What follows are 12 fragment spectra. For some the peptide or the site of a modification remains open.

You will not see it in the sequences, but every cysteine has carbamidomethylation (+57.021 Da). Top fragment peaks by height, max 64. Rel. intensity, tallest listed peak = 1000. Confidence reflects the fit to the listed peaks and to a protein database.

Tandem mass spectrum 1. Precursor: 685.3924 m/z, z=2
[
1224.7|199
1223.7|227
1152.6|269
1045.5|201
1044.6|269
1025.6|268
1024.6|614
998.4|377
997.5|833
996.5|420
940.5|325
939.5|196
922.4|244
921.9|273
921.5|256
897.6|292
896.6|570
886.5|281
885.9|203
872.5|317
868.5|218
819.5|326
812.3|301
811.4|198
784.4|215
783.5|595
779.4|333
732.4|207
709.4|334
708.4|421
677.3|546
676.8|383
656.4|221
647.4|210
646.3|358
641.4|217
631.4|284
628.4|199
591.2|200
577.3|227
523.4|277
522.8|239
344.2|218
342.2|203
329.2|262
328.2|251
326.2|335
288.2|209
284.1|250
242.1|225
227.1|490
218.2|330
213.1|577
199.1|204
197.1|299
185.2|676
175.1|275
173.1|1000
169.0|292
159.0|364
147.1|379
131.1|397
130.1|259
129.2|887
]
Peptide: RVELE[Methyl]AALQQAK
Probability: 0.65
Also possible: RVE[Methyl]LEAALQQAK (confidence 0.15); R[Methyl]VELEAALQQAK (confidence 0.10)
The peaks do not settle the modification site.
Observed mass: 1368.770 Da
Matched peaks, assuming the first: 129.2 (a1); 147.1 (y1); 218.2 (y2); 328.2 (y3-18); 329.2 (y3-17); 641.4 (b5); 783.5 (b7); 784.4 (b7 iso1); 868.5 (a8); 872.5 (y8); 896.6 (b8); 897.6 (b8 iso1); 1024.6 (b9); 1025.6 (b9 iso1); 1152.6 (b10); 1223.7 (b11); 1224.7 (b11 iso1)

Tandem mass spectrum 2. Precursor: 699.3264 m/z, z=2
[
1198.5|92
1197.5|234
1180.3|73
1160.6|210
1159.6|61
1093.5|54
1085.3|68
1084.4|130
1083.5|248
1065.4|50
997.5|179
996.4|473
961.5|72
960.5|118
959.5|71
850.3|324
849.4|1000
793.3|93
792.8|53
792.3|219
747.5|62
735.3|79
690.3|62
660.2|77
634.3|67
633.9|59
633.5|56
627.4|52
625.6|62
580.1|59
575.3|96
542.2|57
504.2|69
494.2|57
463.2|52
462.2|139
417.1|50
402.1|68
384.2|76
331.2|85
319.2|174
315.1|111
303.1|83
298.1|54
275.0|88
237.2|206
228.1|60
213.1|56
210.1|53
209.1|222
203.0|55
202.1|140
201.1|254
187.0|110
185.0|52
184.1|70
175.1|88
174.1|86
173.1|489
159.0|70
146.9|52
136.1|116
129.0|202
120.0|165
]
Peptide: SLNSFGGCLE[Methyl]GSR
Probability: 0.90
Molecular formula: C57H92N18O21S
Bond coverage: 10 of 12
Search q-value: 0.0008
Observed mass: 1396.638 Da
Residues whose order the peaks leave open: S1-L2, G11-S12
Matched peaks: 120.0 (immonium F); 173.1 (a2); 175.1 (y1); 184.1 (b2-17); 201.1 (b2); 298.1 (b3-17); 315.1 (b3); 319.2 (y3); 384.2 (b4-18); 402.1 (b4); 462.2 (y4); 463.2 (y4 iso1); 542.2 (y10(2+)); 575.3 (y5); 690.3 (prec-18(2+)); 735.3 (y6); 792.3 (y7); 849.4 (y8); 850.3 (y8 iso1); 996.4 (y9); 997.5 (y9 iso1); 1065.4 (y10-18); 1083.5 (y10); 1084.4 (y10 iso1); 1197.5 (y11); 1198.5 (y11 iso1)

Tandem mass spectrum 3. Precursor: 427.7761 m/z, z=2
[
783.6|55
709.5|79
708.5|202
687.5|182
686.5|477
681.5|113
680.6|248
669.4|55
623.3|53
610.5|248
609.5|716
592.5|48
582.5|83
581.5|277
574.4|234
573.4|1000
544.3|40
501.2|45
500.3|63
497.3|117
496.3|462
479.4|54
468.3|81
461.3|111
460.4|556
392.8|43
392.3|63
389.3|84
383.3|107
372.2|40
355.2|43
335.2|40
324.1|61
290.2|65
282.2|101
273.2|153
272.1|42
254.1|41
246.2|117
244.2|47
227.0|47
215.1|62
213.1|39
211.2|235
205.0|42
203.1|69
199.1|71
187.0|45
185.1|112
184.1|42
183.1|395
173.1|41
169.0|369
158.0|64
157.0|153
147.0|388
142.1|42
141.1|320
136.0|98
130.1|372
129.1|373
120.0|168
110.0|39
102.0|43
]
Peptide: APIIAVTR[Methyl]
Probability: 0.65
Also possible: another sequence or form (confidence 0.35)
Observed mass: 853.538 Da
Matched peaks: 141.1 (a2); 169.0 (b2); 254.1 (a3); 273.2 (y2-17); 282.2 (b3); 290.2 (y2); 372.2 (y3-17); 389.3 (y3); 460.4 (y4); 461.3 (y4 iso1); 573.4 (y5); 574.4 (y5 iso1); 669.4 (y6-17); 686.5 (y6); 687.5 (y6 iso1); 783.6 (y7)

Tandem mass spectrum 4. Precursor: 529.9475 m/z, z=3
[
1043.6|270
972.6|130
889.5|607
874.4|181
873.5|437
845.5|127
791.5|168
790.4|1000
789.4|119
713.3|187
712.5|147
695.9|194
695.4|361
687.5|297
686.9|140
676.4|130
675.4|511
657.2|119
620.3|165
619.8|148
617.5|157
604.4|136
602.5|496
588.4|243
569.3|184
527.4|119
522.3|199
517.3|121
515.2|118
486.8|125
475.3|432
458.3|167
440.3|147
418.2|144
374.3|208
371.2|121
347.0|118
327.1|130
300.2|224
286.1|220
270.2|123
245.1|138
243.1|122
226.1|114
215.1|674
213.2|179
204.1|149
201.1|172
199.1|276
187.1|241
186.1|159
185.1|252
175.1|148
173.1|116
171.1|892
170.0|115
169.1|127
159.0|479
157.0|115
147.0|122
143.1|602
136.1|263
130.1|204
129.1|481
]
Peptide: VVWCAVGEQE[Methyl]LRK
Probability: 0.45
Also possible: VVWCAVGEQELR[Methyl]K (confidence 0.30); VVWCAVGE[Methyl]QELRK (confidence 0.10); another sequence or form (confidence 0.15)
The peaks do not settle the modification site.
Observed mass: 1586.821 Da
Matched peaks, assuming the first: 129.1 (y1-18); 147.0 (y1); 159.0 (immonium W); 171.1 (a2); 199.1 (b2); 486.8 (y8(2+)); 515.2 (b9(2+)); 522.3 (y9(2+)); 527.4 (b4-18); 602.5 (y10(2+)); 687.5 (y5); 695.4 (y11(2+)); 873.5 (y7); 874.4 (y7 iso1); 972.6 (y8); 1043.6 (y9)

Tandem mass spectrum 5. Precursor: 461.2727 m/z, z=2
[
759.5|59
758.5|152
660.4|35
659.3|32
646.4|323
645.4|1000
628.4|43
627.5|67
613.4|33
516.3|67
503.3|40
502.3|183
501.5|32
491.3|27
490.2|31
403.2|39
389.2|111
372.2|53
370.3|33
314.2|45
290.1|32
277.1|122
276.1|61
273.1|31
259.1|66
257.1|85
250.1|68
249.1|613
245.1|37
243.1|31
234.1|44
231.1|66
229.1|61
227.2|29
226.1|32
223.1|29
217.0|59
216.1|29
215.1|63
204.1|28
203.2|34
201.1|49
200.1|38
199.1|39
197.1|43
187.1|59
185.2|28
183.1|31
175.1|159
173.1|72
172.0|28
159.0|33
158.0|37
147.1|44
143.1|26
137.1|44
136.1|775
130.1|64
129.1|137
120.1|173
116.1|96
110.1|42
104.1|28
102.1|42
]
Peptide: YIE[Methyl]LLTR
Probability: 0.90
Molecular formula: C43H72N10O12
Bond coverage: 6 of 6
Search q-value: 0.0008
Observed mass: 920.531 Da
Residues whose order the peaks leave open: none
Matched peaks: 175.1 (y1); 249.1 (a2); 276.1 (y2); 277.1 (b2); 372.2 (y3-17); 389.2 (y3); 502.3 (y4); 503.3 (y4 iso1); 627.5 (y5-18); 645.4 (y5); 758.5 (y6); 759.5 (y6 iso1)

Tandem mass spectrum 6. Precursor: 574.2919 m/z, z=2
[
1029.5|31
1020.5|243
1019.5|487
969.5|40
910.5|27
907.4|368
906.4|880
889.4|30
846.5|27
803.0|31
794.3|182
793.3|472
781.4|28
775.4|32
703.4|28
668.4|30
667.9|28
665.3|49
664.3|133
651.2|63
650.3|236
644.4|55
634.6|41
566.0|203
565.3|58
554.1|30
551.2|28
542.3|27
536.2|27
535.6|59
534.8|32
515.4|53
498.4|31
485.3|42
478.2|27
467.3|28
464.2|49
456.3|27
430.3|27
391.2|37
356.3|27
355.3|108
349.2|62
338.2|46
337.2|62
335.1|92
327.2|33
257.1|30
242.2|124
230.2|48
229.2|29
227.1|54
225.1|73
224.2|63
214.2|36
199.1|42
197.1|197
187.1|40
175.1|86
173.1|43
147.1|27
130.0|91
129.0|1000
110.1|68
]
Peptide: KLLE[Methyl]GEECR
Probability: 0.40
Also possible: KLLEGE[Methyl]ECR (confidence 0.30); KLLEGEE[Methyl]CR (confidence 0.15)
The peaks do not settle the modification site.
Observed mass: 1146.569 Da
Matched peaks, assuming the first: 175.1 (y1); 214.2 (a2); 224.2 (b2-18); 225.1 (b2-17); 242.2 (b2); 327.2 (a3); 335.1 (y2); 337.2 (b3-18); 355.3 (b3); 356.3 (b3 iso1); 464.2 (y3); 498.4 (b4); 565.3 (prec-18(2+)); 650.3 (y5); 651.2 (y5 iso1); 775.4 (y6-18); 793.3 (y6); 794.3 (y6 iso1); 889.4 (y7-17); 906.4 (y7); 907.4 (y7 iso1); 1019.5 (y8); 1020.5 (y8 iso1)

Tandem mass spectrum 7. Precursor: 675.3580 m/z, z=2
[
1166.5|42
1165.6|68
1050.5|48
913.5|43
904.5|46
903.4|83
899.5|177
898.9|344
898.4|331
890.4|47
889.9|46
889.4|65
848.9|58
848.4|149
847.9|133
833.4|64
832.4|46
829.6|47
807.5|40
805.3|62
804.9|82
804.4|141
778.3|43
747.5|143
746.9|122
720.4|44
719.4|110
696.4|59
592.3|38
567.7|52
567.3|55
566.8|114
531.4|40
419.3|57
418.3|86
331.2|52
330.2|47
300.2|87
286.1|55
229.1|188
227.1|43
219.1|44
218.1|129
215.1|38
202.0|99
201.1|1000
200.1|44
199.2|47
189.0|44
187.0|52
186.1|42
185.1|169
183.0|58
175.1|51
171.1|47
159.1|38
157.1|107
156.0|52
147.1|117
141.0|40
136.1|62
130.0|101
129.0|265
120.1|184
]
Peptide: not identified
Observed mass: 1348.701 Da

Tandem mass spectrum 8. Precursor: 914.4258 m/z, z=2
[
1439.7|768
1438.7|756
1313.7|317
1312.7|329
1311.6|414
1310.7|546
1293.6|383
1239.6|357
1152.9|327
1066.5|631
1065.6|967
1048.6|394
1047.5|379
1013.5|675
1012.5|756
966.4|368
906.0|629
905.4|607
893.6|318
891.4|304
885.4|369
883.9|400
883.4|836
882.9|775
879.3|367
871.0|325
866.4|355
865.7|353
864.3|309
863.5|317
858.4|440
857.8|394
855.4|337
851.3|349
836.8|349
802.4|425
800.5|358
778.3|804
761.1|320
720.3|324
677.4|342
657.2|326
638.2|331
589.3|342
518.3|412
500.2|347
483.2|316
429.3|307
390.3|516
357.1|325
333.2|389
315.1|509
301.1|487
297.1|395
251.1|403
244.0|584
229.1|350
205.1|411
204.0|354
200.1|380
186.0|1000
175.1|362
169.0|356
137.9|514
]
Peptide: LDQGNLHTSVSSAQGQDA
Probability: 0.99
Molecular formula: C73H118N24O31
Bond coverage: 11 of 17
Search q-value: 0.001
Observed mass: 1826.837 Da
Residues whose order the peaks leave open: L1-D2, G4-H7, D17-A18
Matched peaks: 205.1 (y2); 229.1 (b2); 333.2 (y3); 357.1 (b3); 390.3 (y4); 518.3 (y5); 589.3 (y6); 778.3 (b7); 800.5 (y16(2+)); 879.3 (b8); 905.4 (prec-18(2+)); 966.4 (b9); 1065.6 (b10); 1066.5 (b10 iso1); 1239.6 (b12); 1310.7 (b13); 1311.6 (b13 iso1); 1438.7 (b14); 1439.7 (b14 iso1)

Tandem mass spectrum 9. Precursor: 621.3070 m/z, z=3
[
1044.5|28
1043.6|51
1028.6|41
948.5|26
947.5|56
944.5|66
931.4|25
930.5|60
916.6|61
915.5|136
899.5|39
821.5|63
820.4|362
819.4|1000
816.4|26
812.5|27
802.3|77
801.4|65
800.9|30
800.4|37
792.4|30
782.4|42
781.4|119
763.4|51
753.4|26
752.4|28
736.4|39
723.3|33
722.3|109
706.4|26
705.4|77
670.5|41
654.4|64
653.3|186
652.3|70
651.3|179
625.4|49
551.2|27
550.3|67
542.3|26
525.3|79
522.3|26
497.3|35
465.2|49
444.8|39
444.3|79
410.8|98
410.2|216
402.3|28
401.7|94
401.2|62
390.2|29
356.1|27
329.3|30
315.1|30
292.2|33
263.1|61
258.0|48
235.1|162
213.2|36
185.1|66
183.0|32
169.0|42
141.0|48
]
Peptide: VYKPCGPIQPATCNSR[Methyl]
Probability: 0.85
Also possible: another sequence or form (confidence 0.15)
Molecular formula: C79H128N24O24S2
Bond coverage: 10 of 15
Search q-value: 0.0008
Observed mass: 1860.899 Da
Residues whose order the peaks leave open: V1-Y2, P4-G6, N14-R16
Matched peaks: 235.1 (a2); 263.1 (b2); 390.2 (y3); 401.7 (b7(2+)); 410.2 (y7(2+)); 550.3 (y4); 551.2 (y4 iso1); 651.3 (y5); 652.3 (y5 iso1); 705.4 (b6); 706.4 (b6 iso1); 722.3 (y6); 723.3 (y6 iso1); 736.4 (y13(2+)); 801.4 (y7-18); 819.4 (y7); 820.4 (y7 iso1); 915.5 (b8); 916.6 (b8 iso1); 947.5 (y8); 948.5 (y8 iso1); 1043.6 (b9); 1044.5 (b9 iso1)

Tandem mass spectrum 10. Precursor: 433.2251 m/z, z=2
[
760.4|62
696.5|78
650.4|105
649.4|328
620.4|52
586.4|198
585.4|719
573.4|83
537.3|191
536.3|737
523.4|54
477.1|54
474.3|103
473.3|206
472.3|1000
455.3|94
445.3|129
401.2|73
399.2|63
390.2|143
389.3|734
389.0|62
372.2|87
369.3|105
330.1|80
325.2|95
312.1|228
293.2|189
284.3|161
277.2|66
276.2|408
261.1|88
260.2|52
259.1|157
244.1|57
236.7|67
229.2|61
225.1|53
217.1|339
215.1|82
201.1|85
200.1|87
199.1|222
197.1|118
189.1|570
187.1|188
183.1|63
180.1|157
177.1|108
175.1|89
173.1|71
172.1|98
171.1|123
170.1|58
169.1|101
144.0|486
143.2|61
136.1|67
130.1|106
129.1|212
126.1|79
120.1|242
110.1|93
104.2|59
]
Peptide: DTLM[Oxidation]ISR[Methyl]
Probability: 0.90
Molecular formula: C35H64N10O13S
Bond coverage: 4 of 6
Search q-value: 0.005
Observed mass: 864.436 Da
Residues whose order the peaks leave open: D1-T2, S6-R7
Matched peaks: 171.1 (y1-18); 189.1 (y1 or a2); 199.1 (b2-18); 217.1 (b2); 259.1 (y2-17); 276.2 (y2); 312.1 (b3-18); 325.2 (y5(2+)); 330.1 (b3); 372.2 (y3-17); 389.3 (y3); 390.2 (y3 iso1); 477.1 (b4); 536.3 (y4); 537.3 (y4 iso1); 649.4 (y5); 650.4 (y5 iso1)

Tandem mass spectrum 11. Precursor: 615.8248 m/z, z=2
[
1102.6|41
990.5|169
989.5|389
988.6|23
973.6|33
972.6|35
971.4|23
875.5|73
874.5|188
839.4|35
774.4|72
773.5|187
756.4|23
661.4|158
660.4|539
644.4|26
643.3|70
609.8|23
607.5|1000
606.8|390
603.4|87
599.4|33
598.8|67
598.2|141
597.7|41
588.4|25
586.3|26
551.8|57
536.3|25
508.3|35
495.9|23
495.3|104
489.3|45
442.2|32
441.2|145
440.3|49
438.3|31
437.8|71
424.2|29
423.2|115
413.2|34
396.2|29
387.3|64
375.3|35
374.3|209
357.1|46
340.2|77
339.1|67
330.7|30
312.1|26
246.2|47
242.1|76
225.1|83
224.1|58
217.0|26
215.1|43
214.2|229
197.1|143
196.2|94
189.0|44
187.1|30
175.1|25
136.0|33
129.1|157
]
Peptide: QLDTLGNDKGR[Methyl]
Probability: 0.50
Also possible: QLDTLGNDK[Methyl]GR (confidence 0.40)
The peaks do not settle the modification site.
Observed mass: 1229.635 Da
Matched peaks, assuming the first: 189.0 (y1); 214.2 (a2); 224.1 (b2-18); 225.1 (b2-17); 242.1 (b2); 246.2 (y2); 330.7 (y6(2+)); 339.1 (b3-18); 340.2 (b3-17); 357.1 (b3); 374.3 (y3); 375.3 (y3 iso1); 387.3 (y7(2+)); 437.8 (y8(2+)); 440.3 (b4-18); 441.2 (b4-17); 442.2 (b4-17 iso1); 489.3 (y4); 495.3 (y9(2+)); 586.3 (y5-17); 603.4 (y5); 606.8 (prec-18(2+)); 643.3 (y6-17); 644.4 (y6-17 iso1); 660.4 (y6); 661.4 (y6 iso1); 756.4 (y7-17); 773.5 (y7); 774.4 (y7 iso1); 839.4 (b8-18); 874.5 (y8); 875.5 (y8 iso1); 972.6 (y9-17); 989.5 (y9); 990.5 (y9 iso1); 1102.6 (y10)

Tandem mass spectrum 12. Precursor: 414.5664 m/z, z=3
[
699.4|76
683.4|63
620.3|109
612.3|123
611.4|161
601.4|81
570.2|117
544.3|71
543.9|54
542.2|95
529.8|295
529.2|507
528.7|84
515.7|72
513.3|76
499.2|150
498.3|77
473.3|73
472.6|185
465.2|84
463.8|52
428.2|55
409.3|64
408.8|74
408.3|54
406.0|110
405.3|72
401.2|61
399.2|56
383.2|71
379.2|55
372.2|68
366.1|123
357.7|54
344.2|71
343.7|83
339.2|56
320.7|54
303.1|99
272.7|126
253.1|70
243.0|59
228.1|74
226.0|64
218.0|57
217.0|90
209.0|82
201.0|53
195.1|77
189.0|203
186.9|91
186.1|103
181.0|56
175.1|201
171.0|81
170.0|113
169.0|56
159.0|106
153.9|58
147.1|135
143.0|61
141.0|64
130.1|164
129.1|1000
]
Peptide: QPASDALK[Methyl]NGVK
Probability: 0.85
Also possible: another sequence or form (confidence 0.15)
Molecular formula: C53H92N16O18
Bond coverage: 7 of 11
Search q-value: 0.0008
Observed mass: 1240.677 Da
Residues whose order the peaks leave open: Q1-P2, S4-D5, K8-N9, G10-V11
Matched peaks: 129.1 (y1-18); 147.1 (y1); 209.0 (b2-17 or y4(2+)); 226.0 (b2); 303.1 (y3); 366.1 (b4-18 or y11-18(3+)); 399.2 (y4-18); 473.3 (y9(2+)); 499.2 (b5); 570.2 (b6); 683.4 (b7)

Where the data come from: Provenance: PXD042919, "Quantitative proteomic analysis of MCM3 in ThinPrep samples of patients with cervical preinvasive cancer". Species of origin: Homo sapiens. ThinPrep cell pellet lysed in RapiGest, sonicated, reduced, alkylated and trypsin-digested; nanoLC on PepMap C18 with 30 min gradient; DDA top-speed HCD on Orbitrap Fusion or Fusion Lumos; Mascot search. Proteins were proteolysed with trypsin. Fragment tolerance: 0.5 m/z.